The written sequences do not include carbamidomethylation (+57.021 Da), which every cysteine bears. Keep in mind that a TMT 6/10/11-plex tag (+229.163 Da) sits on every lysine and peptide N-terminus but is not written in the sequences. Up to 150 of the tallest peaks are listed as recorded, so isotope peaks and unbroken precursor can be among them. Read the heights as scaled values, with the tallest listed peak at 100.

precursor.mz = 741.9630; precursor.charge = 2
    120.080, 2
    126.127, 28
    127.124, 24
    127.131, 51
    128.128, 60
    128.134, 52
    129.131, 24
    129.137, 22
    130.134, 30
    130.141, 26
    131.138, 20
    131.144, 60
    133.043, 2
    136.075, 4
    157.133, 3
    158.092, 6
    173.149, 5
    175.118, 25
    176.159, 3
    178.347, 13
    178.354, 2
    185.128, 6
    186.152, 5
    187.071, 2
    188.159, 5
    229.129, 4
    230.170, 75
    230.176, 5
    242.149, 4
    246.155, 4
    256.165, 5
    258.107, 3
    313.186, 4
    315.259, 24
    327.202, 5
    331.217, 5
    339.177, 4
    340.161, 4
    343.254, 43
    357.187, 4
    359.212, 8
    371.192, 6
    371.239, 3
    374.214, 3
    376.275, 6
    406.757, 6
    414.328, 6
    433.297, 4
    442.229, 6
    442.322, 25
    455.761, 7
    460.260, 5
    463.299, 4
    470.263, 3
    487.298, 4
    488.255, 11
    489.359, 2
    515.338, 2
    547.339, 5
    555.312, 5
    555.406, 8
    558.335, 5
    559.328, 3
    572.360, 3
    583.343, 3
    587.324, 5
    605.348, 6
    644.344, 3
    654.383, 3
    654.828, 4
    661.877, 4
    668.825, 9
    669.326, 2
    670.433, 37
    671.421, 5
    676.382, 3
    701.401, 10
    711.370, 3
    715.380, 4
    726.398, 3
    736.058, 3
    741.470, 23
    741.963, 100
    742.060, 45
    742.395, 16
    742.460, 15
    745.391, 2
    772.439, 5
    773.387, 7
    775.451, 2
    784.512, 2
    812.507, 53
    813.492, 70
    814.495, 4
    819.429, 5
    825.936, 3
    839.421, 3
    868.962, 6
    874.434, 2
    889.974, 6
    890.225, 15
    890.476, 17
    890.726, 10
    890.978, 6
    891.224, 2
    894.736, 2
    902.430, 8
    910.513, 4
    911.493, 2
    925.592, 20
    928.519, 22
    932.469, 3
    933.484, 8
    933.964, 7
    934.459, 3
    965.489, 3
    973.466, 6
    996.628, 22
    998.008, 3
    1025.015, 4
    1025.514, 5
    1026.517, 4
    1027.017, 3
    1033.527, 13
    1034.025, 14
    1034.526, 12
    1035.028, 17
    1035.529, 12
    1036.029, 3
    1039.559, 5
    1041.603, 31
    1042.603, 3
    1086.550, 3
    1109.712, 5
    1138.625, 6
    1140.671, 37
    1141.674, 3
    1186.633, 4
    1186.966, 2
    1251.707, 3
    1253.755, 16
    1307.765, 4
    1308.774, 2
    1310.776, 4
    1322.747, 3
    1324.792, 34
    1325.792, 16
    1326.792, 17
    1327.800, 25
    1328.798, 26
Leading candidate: LVLDAALALQAR (prob. 99%)
Precursor mass error: -1.2 ppm; From protein: Alpha-1,3/1,6-mannosyltransferase ALG2 (ALG2, Q9H553); Location: 32-43; Taxon: Homo sapiens; Observed mass: 1481.911 Da; Order taken from the database: none
Ion assignments:
reporter ion: 126.127
reporter ion: 127.124
reporter ion: 127.131
reporter ion: 128.128
reporter ion: 128.134
reporter ion: 129.131
reporter ion: 129.137
reporter ion: 130.134
reporter ion: 130.141
reporter ion: 131.138
reporter ion: 131.144
internal AL-28: 157.133
y(1)-17: 158.092
y(1): 175.118
internal AL: 185.128
internal DA: 187.071
y(2)-17: 229.129
cleaved tag: 230.170
internal LQ: 242.149
y(2): 246.155
internal AAL: 256.165
internal DAA: 258.107
internal ALQ: 313.186
a(1): 315.259
internal AALA: 327.202
b(1): 343.254
y(3)-17: 357.187
internal LDAA: 371.192
y(3): 374.214
a(2): 414.328
b(2): 442.322
y(9)-18^2: 455.761
y(4): 487.298
b(3): 555.406
y(5): 558.335
b(4): 670.433
y(6): 671.421
parent^2: 741.963
parent^2+i: 742.460
a(6): 784.512
b(6): 812.507
y(8): 813.492
y(8)+i: 814.495
y(9)-18: 910.513
y(9)-17: 911.493
b(7): 925.592
y(9): 928.519
b(8): 996.628
y(10): 1041.603
y(10)+i: 1042.603
b(9): 1109.712
y(11): 1140.671
y(11)+i: 1141.674

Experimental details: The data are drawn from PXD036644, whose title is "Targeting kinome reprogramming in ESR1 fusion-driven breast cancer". The study's record names Homo sapiens and Mus musculus. Conditions of this sample: material: patient-derived xenograft tumor; clinical group: ER-positive breast cancer; fraction: 05. Digestion of the proteins employed trypsin. Fragmentation was carried out by HCD, with LTQ Orbitrap as the instrument.